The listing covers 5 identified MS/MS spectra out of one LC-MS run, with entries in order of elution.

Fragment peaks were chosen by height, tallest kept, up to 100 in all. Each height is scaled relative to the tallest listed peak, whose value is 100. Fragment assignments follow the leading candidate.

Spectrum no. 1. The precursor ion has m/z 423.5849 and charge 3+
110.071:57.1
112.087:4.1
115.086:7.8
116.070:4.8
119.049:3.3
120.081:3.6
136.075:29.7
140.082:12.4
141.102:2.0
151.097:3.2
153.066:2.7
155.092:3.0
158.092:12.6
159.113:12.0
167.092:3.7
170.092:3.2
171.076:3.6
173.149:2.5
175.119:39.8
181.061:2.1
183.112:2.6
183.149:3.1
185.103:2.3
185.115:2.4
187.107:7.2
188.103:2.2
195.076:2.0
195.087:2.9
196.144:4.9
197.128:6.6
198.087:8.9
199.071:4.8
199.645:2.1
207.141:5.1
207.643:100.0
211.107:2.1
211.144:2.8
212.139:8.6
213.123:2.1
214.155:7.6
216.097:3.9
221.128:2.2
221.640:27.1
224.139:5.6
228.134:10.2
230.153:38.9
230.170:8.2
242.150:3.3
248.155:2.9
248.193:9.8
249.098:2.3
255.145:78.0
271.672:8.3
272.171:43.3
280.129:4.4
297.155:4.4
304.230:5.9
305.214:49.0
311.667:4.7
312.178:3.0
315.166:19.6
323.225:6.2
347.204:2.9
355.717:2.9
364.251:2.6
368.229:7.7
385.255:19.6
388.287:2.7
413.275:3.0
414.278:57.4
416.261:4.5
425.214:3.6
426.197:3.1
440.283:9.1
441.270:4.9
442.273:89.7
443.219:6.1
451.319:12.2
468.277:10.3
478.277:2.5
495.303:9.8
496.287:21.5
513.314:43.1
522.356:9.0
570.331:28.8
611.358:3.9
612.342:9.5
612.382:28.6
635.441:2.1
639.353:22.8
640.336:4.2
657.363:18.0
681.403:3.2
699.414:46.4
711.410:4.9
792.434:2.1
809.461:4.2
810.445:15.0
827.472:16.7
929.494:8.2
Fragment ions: 175.119 [y(1) +R], 272.171 [y(2) +P], 385.255 [y(3) +L], 513.314 [y(4) +Q], 612.382 [y(5) +V], 699.414 [y(6) +S], 827.472 [y(7) +Q], 442.273 [b(1) +[TMTpro]-H], 221.640 [b(1)++], 570.331 [b(2) +Q], 657.363 [b(3) +S], 158.092 [y(1)-NH3], 255.145 [y(2)-NH3], 368.229 [y(3)-NH3], 495.303 [y(4)-H2O], 496.287 [y(4)-NH3], 681.403 [y(6)-H2O], 809.461 [y(7)-H2O], 810.445 [y(7)-NH3], 639.353 [b(3)-H2O], 640.336 [b(3)-NH3], 414.278 [a(1)], 159.113 [internal-SV-CO], 183.149 [internal-LP-CO], 187.107 [internal-SV], 188.103 [internal-QS-CO], 198.087 [internal-QS-H2O], 211.144 [internal-LP], 214.155 [internal-QL-CO], 216.097 [internal-QS], 228.134 [internal-VQ], 242.150 [internal-QL], 297.155 [internal-QSV-H2O], 315.166 [internal-QSV], 110.071 [imm. H], 112.087 [imm. R-NH3], 305.214 [tag ion]
Putative peptide: [TMTpro]-HQSVQLPR
Confidence: 0.99
Elemental formula: C49[13C]7H94N16[15N]2O15 | Theoretical neutral mass: 1267.7322 Da | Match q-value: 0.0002 | Neutral mass: 1267.733 Da

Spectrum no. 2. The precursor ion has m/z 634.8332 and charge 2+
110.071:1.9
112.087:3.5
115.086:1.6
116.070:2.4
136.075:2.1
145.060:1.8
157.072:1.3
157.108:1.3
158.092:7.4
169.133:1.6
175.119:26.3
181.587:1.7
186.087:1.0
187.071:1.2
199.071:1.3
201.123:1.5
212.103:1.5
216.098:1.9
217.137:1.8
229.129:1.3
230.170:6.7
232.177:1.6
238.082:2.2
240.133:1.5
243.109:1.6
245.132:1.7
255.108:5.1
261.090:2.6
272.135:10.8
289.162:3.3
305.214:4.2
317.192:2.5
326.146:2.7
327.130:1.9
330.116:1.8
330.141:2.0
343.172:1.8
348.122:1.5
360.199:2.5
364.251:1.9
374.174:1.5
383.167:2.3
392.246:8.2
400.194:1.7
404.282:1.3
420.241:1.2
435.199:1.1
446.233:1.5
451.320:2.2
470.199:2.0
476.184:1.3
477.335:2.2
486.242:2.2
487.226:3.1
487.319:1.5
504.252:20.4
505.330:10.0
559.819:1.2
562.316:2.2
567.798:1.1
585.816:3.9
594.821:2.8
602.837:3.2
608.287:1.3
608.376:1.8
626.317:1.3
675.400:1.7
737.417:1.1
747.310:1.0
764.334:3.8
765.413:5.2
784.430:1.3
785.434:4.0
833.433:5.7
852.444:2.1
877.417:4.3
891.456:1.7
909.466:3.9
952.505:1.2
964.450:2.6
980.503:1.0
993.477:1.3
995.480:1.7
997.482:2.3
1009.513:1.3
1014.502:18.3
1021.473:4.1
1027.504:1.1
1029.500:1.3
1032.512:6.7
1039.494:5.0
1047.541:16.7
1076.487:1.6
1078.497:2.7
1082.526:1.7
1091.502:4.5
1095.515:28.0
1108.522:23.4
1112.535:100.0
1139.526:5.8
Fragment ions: 175.119 [y(1) +R], 289.162 [y(2) +N], 360.199 [y(3) +A], 504.252 [y(5) +SG], 764.334 [y(7) +ME], 877.417 [y(8) +L], 392.246 [b(1) +[TMTpro]-S], 505.330 [b(2) +L], 765.413 [b(4) +ME], 852.444 [b(5) +S], 909.466 [b(6) +G], 980.503 [b(7) +A], 157.108 [y(1)-H2O], 158.092 [y(1)-NH3], 272.135 [y(2)-NH3], 343.172 [y(3)-NH3], 400.194 [y(4)-NH3], 486.242 [y(5)-H2O], 487.226 [y(5)-NH3], 747.310 [y(7)-NH3], 487.319 [b(2)-H2O], 891.456 [b(6)-H2O], 364.251 [a(1)], 477.335 [a(2)], 608.376 [a(3)], 737.417 [a(4)], 952.505 [a(7)], 626.317 [parent-NH3++], 216.098 [internal-SGA], 243.109 [internal-GAN], 330.141 [internal-SGAN], 348.122 [internal-MES], 374.174 [internal-LME], 112.087 [imm. R-NH3], 305.214 [tag ion]
Putative peptide: [TMTpro]-SLMESGANR
Confidence: 0.99
Elemental formula: C45[13C]7H90N14[15N]2O18S | Theoretical neutral mass: 1267.6515 Da | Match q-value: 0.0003 | Neutral mass: 1267.652 Da

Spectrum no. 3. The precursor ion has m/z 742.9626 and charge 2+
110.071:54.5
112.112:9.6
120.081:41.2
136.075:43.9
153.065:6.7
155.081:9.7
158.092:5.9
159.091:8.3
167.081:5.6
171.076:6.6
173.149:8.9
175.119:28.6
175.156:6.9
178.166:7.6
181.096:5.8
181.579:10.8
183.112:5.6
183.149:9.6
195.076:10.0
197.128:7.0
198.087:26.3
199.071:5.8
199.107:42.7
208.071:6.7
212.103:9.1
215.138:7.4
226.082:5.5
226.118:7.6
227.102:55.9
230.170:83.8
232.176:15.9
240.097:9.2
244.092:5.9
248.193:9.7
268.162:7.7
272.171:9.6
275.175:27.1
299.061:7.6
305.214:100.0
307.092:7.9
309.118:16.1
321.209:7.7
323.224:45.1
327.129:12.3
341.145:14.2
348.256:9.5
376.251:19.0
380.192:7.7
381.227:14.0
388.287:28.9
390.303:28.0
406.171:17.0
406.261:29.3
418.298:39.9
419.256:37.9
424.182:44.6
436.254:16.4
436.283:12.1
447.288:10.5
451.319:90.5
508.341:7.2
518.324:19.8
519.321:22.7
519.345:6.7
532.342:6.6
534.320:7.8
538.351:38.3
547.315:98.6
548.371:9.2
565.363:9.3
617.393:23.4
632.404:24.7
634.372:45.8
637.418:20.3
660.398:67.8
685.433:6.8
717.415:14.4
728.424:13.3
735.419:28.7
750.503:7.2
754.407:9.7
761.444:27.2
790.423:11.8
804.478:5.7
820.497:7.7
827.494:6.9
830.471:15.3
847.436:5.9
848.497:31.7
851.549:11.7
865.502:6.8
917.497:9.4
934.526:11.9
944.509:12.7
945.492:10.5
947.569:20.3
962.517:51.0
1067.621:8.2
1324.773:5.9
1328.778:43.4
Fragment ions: 451.319 [y(1) +K[TMTpro]], 538.351 [y(2) +S], 637.418 [y(3) +V], 750.503 [y(4) +L], 851.549 [y(5) +T], 1067.621 [y(7) +TD], 534.320 [y(7)++], 418.298 [b(1) +[TMTpro]-L], 519.345 [b(2) +T], 634.372 [b(3) +D], 735.419 [b(4) +T], 848.497 [b(5) +L], 947.569 [b(6) +V], 717.415 [b(4)-H2O], 390.303 [a(1)], 305.214 [tag ion]
Putative peptide: [TMTpro]-LTDTLVSK[TMTpro]
Confidence: 0.99
Elemental formula: C54[13C]14H119N11[15N]4O20 | Theoretical neutral mass: 1483.9107 Da | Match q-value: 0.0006 | Neutral mass: 1483.911 Da

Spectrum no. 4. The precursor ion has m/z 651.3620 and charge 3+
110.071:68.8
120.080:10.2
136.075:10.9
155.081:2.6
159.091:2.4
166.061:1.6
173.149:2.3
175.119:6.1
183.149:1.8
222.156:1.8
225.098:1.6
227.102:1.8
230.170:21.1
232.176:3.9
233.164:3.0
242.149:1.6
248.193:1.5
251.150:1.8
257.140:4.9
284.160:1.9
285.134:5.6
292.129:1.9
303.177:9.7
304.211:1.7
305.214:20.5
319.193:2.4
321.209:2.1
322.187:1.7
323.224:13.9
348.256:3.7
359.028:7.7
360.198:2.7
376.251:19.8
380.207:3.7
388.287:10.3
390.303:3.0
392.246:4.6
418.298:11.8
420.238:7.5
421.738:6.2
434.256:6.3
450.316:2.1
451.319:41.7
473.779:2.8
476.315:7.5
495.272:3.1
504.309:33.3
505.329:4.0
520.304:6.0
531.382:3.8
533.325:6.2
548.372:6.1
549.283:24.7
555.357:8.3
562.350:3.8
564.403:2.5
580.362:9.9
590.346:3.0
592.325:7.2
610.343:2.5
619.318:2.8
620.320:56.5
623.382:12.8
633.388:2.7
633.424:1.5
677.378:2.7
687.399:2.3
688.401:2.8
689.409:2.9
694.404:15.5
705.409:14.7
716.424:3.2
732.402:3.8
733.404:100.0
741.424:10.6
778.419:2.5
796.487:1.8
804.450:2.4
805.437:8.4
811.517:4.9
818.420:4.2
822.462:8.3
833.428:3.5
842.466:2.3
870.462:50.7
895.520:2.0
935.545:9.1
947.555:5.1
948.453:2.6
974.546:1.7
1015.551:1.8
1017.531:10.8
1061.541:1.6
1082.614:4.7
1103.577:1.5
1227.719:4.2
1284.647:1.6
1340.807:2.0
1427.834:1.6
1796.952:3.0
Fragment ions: 451.319 [y(1) +K[TMTpro]], 580.362 [y(2) +E], 694.404 [y(3) +N], 822.462 [y(4) +Q], 935.545 [y(5) +L], 1082.614 [y(6) +F], 610.343 [y(7)++ +H], 434.256 [b(1) +[TMTpro]-E], 549.283 [b(2) +D], 620.320 [b(3) +A], 733.404 [b(4) +I], 870.462 [b(5) +H], 1017.531 [b(6) +F], 562.350 [y(2)-H2O], 677.378 [y(3)-NH3], 804.450 [y(4)-H2O], 805.437 [y(4)-NH3], 592.325 [a(3)], 705.409 [a(4)], 842.466 [a(5)], 242.149 [internal-LQ], 251.150 [internal-IH], 257.140 [internal-HF-CO], 285.134 [internal-HF], 322.187 [internal-AIH], 110.071 [imm. H], 120.080 [imm. F], 305.214 [tag ion]
Putative peptide: [TMTpro]-EDAIHFLQNEK[TMTpro]
Confidence: 0.99
Elemental formula: C75[13C]14H140N18[15N]4O26 | Theoretical neutral mass: 1951.0660 Da | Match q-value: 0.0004 | Neutral mass: 1951.064 Da

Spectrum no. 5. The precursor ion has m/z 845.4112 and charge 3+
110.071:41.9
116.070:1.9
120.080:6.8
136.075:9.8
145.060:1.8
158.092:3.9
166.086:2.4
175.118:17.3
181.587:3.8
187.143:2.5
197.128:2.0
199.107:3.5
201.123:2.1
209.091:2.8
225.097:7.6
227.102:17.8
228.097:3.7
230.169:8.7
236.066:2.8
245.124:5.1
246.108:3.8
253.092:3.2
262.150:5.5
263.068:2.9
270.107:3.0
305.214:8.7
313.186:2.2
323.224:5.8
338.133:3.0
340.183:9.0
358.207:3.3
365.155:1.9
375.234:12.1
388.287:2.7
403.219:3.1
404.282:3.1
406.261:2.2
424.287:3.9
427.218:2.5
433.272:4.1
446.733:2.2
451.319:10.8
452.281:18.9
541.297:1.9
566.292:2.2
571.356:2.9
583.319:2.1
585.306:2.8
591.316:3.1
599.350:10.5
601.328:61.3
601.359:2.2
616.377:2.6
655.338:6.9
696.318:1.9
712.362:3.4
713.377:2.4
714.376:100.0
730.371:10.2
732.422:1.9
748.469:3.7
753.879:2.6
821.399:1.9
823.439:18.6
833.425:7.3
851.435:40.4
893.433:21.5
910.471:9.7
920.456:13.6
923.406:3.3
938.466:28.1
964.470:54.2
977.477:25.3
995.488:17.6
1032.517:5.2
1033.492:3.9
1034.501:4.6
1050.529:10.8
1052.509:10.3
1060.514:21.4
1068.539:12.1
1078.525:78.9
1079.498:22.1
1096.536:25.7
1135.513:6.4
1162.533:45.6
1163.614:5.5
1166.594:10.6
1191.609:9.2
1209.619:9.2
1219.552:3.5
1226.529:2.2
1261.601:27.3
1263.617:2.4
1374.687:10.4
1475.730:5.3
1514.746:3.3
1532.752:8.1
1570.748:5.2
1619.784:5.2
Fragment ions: 175.118 [y(1) +R], 262.150 [y(2) +S], 375.234 [y(3) +I], 601.328 [y(5) +PE], 730.371 [y(6) +E], 893.433 [y(7) +Y], 964.470 [y(8) +A], 1079.498 [y(9) +D], 1226.529 [y(10) +M[Oxidation]], 452.281 [b(1) +[TMTpro]-F], 599.350 [b(2) +F], 714.376 [b(3) +D], 851.435 [b(4) +H], 938.466 [b(5) +S], 995.488 [b(6) +G], 1096.536 [b(7) +T], 1209.619 [b(8) +L], 1570.748 [b(11) +VM[Oxidation]D], 821.399 [b(12)++ +A], 158.092 [y(1)-NH3], 245.124 [y(2)-NH3], 358.207 [y(3)-NH3], 583.319 [y(5)-H2O], 712.362 [y(6)-H2O], 1162.533 [y(10)-CH4SO], 1261.601 [y(11)-CH4SO], 1374.687 [y(12)-CH4SO], 1475.730 [y(13)-CH4SO], 1532.752 [y(14)-CH4SO], 1619.784 [y(15)-CH4SO], 833.425 [b(4)-H2O], 920.456 [b(5)-H2O], 977.477 [b(6)-H2O], 1078.525 [b(7)-H2O], 1191.609 [b(8)-H2O], 424.287 [a(1)], 571.356 [a(2)], 823.439 [a(4)], 910.471 [a(5)], 1068.539 [a(7)], 145.060 [internal-SG], 199.107 [internal-EP-CO], 201.123 [internal-IS], 209.091 [internal-EP-H2O], 225.097 [internal-HS], 227.102 [internal-EP], 228.097 [internal-SGT-H2O], 246.108 [internal-SGT], 253.092 [internal-DH], 263.068 [internal-M[Oxidation]D], 340.183 [internal-PEI], 427.218 [internal-PEIS], 110.071 [imm. H], 120.080 [imm. F], 136.075 [imm. Y], 305.214 [tag ion]
Putative peptide: [TMTpro]-FFDHSGTLVM[Oxidation]DAYEPEISR
Confidence: 0.99
Elemental formula: C107[13C]7H169N25[15N]2O36S | Theoretical neutral mass: 2533.2120 Da | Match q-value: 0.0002 | Neutral mass: 2533.212 Da

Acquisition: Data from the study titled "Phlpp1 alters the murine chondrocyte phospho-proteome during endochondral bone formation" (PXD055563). Sampled organism(s): Mus musculus. The sample: material: chondrocytes; extract: total protein (unenriched); fraction: 01. Digestion protease: trypsin. Mass spectrometer: Orbitrap Fusion Lumos.